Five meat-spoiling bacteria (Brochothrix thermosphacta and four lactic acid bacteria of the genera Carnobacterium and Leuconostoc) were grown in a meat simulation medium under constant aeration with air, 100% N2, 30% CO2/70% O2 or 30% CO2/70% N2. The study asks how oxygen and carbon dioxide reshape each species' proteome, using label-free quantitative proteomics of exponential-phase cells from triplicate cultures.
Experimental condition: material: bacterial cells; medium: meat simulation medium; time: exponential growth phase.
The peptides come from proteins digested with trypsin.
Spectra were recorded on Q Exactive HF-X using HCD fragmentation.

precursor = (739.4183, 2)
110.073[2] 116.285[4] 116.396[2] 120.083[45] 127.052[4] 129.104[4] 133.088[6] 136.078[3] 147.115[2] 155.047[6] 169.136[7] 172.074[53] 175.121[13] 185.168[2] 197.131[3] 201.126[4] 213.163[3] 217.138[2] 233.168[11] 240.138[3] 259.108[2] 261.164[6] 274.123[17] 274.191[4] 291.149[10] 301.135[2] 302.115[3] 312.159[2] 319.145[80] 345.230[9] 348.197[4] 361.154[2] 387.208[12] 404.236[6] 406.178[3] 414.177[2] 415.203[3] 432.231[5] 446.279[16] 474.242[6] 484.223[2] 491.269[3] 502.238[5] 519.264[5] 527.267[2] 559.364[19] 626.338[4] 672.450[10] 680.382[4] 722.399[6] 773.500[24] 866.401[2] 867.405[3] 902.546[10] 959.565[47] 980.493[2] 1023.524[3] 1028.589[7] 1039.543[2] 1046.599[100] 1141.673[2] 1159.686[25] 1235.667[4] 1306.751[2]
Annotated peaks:
y1: 175.121
y2: 274.191
y3: 345.230
y4: 446.279
y5: 559.364
y6: 672.450
y7: 773.500
y8: 902.546
y9: 959.565
y10: 1046.599
y11: 1159.686
y12: 1306.751
b2: 172.074
b3: 319.145
b4: 432.231
b5: 519.264
y10-H2O: 1028.589
y11-H2O: 1141.673
b2-NH3: 155.047
b3-H2O: 301.135
b3-NH3: 302.115
b4-NH3: 415.203
b5-NH3: 502.238
a3: 291.149
a4: 404.236
a5: 491.269
int. LS: 201.126
int. FL-CO: 233.168
int. FL: 261.164
int. FLS: 348.197
imm(F): 120.083
Proposed peptide: GNFLSGETILTAVR
Posterior probability: 0.99
Formula: C65H108N18O21
Error: +19.2 ppm
From protein: L-serine dehydratase (sdaAA, A0A2R8A0M1)
Protein positions: 80-93
Taxon: Carnobacterium divergens
Precursor neutral mass: 1476.822 Da
Order not fixed by the main ion series: G1-N2